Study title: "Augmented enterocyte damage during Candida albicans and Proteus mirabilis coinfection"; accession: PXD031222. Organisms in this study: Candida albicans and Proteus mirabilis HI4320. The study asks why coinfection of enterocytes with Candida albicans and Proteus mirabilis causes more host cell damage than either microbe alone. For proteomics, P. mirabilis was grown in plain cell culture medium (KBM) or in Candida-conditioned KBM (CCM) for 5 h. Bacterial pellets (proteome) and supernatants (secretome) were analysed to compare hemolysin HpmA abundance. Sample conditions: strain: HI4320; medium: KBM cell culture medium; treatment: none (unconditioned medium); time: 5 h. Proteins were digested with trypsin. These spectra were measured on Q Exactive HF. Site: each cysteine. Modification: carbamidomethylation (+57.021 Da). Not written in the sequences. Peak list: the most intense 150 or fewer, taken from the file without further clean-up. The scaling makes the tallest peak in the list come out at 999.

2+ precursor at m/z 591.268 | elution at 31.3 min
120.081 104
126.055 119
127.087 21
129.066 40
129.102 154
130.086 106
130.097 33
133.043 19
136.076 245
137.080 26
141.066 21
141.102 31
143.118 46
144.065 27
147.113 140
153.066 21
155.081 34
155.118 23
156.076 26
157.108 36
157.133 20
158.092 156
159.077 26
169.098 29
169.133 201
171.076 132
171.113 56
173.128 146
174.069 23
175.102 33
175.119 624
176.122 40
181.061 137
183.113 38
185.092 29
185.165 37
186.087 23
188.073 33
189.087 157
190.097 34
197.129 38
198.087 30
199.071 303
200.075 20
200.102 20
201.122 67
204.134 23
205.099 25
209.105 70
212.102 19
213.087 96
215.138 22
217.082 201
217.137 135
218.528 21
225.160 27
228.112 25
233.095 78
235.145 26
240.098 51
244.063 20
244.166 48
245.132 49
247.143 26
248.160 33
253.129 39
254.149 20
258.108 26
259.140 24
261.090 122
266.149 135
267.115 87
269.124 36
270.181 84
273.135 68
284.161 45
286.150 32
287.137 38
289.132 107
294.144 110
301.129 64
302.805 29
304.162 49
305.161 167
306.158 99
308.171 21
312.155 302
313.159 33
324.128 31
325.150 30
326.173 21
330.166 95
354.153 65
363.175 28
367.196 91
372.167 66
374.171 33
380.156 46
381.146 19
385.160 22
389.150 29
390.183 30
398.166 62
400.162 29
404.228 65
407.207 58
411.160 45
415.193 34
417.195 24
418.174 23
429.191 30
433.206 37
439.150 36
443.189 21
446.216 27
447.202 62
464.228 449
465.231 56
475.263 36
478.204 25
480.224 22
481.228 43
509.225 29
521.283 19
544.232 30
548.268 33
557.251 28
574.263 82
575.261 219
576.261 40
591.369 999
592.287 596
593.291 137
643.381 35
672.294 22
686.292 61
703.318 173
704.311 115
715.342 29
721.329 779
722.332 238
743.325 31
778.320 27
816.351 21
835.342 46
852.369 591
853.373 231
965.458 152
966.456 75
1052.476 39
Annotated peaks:
* 175.12 = y1 +R
* 306.16 = y2 +M
* 407.21 = y3 +T
* 464.23 = y4 +G
* 721.33 = y6 +EQ
* 852.37 = y7 +M
* 965.46 = y8 +L
* 1052.48 = y9 +S
* 217.08 = b2 +ES
* 330.17 = b3 +L
* 157.11 = y1-H2O
* 158.09 = y1-NH3
* 289.13 = y2-NH3
* 390.18 = y3-NH3
* 446.22 = y4-H2O
* 447.20 = y4-NH3
* 575.26 = y5-NH3
* 703.32 = y6-H2O
* 835.34 = y7-NH3
* 418.17 = y7-NH3²⁺
* 199.07 = b2-H2O
* 312.16 = b3-H2O
* 189.09 = a2
* 141.07 = internal GT-H2O
* 159.08 = internal GT
* 173.13 = internal SL-CO
* 183.11 = internal SL-H2O
* 186.09 = internal QG
* 201.12 = internal SL
* 205.10 = internal TM-CO
* 217.14 = internal LM-CO
* 233.10 = internal TM
* 240.10 = internal EQ-H2O
* 245.13 = internal LM
* 258.11 = internal EQ
* 261.09 = internal ME
* 269.12 = internal QGT-H2O
* 287.14 = internal QGT
* 389.15 = internal MEQ
* 176.12 = y1+i
* 200.08 = b2-H2O+i
* 313.16 = b3-H2O+i
* 465.23 = y4+i
* 576.26 = y5-NH3+i
* 722.33 = y6+i
* 853.37 = y7+i
* 966.46 = y8+i
Candidates:
1. ESLMEQGTMR	99%
Modified residues: none
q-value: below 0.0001
Source protein: Succinate dehydrogenase flavoprotein subunit (sdhA, B4ESQ7)
Position in protein: 421-430
Protein's organism: Proteus mirabilis
Stretches of unproven order: E5-Q6